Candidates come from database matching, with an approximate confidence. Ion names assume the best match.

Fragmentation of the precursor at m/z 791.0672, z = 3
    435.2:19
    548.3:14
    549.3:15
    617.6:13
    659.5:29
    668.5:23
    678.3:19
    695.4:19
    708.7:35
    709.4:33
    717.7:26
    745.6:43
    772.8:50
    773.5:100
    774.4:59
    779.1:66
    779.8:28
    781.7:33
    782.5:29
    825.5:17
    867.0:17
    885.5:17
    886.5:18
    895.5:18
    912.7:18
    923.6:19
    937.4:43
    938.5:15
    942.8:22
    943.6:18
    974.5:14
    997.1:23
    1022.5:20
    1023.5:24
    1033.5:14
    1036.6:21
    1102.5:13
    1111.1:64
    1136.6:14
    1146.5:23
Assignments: y_8 937.4; y_9 1036.6; b_11(2+) 668.5; b_12(2+) 717.7; b_13(2+) 781.7; b_14(2+) 825.5; b_17(2+) 997.1; b_19(2+) 1111.1; b_8-H2O 974.5; b_11-H2O(2+) 659.5; b_15-H2O(2+) 867.0; b_16-H2O(2+) 923.6; y_8 13C 938.5
Peptide candidates:
  HFGEFFNLNQTVQSTIEDIK(+4.03): likely
Precursor neutral mass: 2370.180 Da

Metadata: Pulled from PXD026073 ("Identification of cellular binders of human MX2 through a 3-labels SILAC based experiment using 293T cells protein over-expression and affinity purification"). In terms of species, the sample is from Homo sapiens. Sample details: strain: 293T; material: cell lysate; extract: streptavidin affinity purification. Cleaved with trypsin. The data come from LTQ Orbitrap Velos. Expect fragment mass errors of up to 0.5 m/z.